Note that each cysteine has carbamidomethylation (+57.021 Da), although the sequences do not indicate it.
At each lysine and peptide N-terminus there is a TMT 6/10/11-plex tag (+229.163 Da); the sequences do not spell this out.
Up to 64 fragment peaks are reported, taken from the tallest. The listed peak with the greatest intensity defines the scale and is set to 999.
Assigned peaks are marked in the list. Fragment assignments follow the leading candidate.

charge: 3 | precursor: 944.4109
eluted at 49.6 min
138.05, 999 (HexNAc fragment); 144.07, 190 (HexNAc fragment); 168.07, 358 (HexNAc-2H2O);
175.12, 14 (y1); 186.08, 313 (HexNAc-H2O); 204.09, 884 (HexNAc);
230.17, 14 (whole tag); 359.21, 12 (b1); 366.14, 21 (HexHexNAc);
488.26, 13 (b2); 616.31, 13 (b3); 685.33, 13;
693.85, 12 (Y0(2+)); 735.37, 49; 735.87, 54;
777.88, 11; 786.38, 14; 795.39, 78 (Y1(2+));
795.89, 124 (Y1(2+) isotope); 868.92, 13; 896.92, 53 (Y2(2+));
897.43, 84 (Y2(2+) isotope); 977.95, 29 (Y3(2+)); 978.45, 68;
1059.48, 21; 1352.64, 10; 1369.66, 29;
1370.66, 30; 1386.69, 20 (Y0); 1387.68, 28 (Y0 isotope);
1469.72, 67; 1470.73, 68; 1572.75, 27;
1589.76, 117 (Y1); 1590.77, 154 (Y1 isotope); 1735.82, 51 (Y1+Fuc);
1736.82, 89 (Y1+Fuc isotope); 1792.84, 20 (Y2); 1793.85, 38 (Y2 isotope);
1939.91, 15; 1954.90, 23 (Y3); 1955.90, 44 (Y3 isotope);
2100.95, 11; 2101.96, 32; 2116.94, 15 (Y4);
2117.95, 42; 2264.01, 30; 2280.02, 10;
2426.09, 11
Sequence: EEQFN(+1444.53)STFR [good, 90%]
Modifications: an N-glycan of composition HexNAc4Hex3Fuc1 on N5
Chemical formula: C114[13C]4H184N19[15N]O59
Calculated mass: 2830.2117 Da
Share of listed intensity explained: 86%
Bonds covered: 4 of 8
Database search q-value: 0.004
From protein: Immunoglobulin heavy constant gamma 2 (IGHG2, P01859)
Protein positions: 172-180
Organism: Homo sapiens

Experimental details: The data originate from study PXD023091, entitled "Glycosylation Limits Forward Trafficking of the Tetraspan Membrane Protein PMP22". Derived from Homo sapiens. Sample conditions: strain: HEK293; material: cell lysate; treatment: anti-myc co-immunoprecipitation (PMP22 bait); extract: anti-myc immunoprecipitate; method: TMT 6-plex, MudPIT LC-MS/MS. The peptides come from proteins digested with trypsin. Tandem mass spectra were obtained by HCD.